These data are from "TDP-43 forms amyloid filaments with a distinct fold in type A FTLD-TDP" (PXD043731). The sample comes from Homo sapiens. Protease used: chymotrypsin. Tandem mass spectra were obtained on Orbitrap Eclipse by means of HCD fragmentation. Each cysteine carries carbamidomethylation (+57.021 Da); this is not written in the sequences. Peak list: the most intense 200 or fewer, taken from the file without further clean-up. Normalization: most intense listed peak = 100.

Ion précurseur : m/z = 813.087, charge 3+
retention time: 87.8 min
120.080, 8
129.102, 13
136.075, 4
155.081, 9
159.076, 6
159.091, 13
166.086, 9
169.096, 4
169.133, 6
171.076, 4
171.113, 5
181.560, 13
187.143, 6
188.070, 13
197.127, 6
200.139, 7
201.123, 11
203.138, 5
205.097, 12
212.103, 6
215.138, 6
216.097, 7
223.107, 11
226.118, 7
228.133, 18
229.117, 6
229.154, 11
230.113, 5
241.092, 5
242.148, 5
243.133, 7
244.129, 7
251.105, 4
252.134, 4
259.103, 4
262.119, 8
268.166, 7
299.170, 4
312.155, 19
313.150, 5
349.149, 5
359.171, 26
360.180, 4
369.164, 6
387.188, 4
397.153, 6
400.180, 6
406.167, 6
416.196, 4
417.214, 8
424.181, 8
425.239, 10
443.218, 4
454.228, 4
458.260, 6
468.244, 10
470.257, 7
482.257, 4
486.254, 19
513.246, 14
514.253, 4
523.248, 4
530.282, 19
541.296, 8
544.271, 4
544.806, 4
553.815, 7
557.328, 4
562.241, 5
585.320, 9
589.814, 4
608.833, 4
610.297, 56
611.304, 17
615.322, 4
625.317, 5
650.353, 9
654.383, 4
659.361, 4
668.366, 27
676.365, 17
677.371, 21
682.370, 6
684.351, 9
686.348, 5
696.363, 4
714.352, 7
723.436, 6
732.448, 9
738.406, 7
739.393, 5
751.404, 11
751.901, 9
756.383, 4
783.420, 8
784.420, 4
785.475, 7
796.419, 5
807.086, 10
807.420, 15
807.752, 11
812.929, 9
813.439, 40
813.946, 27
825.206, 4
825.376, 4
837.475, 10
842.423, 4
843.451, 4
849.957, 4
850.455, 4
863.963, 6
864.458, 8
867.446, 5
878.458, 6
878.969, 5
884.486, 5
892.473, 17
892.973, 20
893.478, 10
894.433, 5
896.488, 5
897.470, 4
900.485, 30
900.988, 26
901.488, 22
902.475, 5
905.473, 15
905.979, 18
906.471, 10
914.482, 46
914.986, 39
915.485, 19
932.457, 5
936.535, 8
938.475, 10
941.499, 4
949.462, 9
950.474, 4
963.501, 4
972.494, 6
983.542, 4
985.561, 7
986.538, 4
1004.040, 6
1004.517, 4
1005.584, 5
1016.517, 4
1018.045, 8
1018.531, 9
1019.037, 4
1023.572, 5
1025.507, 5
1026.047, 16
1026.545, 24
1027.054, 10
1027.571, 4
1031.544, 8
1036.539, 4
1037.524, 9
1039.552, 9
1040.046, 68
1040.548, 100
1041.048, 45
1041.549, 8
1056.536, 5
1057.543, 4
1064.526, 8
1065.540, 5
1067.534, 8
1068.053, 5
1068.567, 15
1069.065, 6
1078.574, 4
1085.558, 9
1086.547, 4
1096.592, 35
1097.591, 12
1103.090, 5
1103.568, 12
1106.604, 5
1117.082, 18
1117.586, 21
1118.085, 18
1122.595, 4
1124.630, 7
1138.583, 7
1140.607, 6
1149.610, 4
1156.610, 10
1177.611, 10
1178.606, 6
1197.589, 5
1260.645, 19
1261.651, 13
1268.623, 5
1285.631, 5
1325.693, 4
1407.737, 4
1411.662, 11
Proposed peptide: TGGSGPARPPWLPARPGATPPGPGW - 99%
Mods: none | Explained intensity: 37% | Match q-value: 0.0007 | Protein: Ras-interacting protein 1 (RASIP1, Q5U651) | Organism: Homo sapiens
Annotation: 159.076: b2; 159.091: immonium W; 205.097: y1; 212.103: internal GPG; 216.097: b3; 226.118: internal GPA; 230.113: internal GAT; 252.134: internal PPG; 259.103: internal GGSG; 262.119: y2; 313.150: internal SGPA; 359.171: y3; 416.196: y4; 513.246: y5; 514.253: y5 isotope; 610.297: y6; 611.304: y6 isotope; 751.404: b15^2; 751.901: b15^2 isotope; 807.086: prec-18^3; 807.420: prec-18^3 isotope; 807.752: prec-18^3 2nd isotope; 863.963: b18^2; 864.458: b18^2 isotope; 905.473: b19-18^2; 905.979: b19-18^2 isotope; 914.482: b19^2; 914.986: b19^2 isotope; 915.485: b19^2 2nd isotope; 1039.552: y20^2; 1040.046: b22^2; 1040.548: b22^2 isotope; 1041.048: b22^2 2nd isotope; 1041.549: b22^2 3rd isotope; 1064.526: b11; 1117.082: b24^2; 1117.586: b24^2 isotope; 1118.085: b24^2 2nd isotope; 1149.610: a12; 1177.611: b12; 1178.606: b12 isotope; 1260.645: y13; 1261.651: y13 isotope